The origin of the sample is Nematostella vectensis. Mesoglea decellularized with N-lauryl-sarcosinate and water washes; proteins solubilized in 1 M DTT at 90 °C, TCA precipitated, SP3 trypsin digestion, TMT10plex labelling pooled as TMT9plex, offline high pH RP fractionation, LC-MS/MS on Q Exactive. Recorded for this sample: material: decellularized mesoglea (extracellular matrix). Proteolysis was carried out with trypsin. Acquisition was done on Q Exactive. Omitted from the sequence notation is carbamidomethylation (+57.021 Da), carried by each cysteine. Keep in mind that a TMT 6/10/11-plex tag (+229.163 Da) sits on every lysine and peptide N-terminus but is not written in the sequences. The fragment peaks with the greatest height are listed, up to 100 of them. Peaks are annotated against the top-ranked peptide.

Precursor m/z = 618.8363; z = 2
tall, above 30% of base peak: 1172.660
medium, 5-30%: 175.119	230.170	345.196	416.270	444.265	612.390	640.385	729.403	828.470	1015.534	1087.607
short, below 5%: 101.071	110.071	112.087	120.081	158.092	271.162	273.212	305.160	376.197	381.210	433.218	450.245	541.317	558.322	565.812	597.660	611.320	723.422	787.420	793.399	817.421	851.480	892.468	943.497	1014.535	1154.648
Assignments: 175.119 y1 +R | 450.245 y3 +QF | 793.399 y6 +PVM(ox) | 892.468 y7 +V | 345.196 b1 +D | 444.265 b2 +V | 541.317 b3 +P | 640.385 b4 +V | 787.420 b5 +M(ox) | 158.092 y1-NH3 | 305.160 y2-NH3 | 433.218 y3-NH3 | 729.403 y6-CH4SO | 828.470 y7-CH4SO | 723.422 b5-CH4SO | 851.480 b6-CH4SO | 416.270 a2 | 612.390 a4 | 101.071 Imm-Q | 112.087 Imm-R-NH3 | 120.081 Imm-F | 230.170 whole tag
Potential peptides:
#1 DVPVM(ox)QFR (99%)
Monoisotopic mass: 1235.6535 Da | Precursor mass error: +3.6 ppm | Intensity explained: 42% | Backbone bonds with an ion: 6 of 7 | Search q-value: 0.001 | Species: Nematostella vectensis | Precursor neutral mass: 1235.658 Da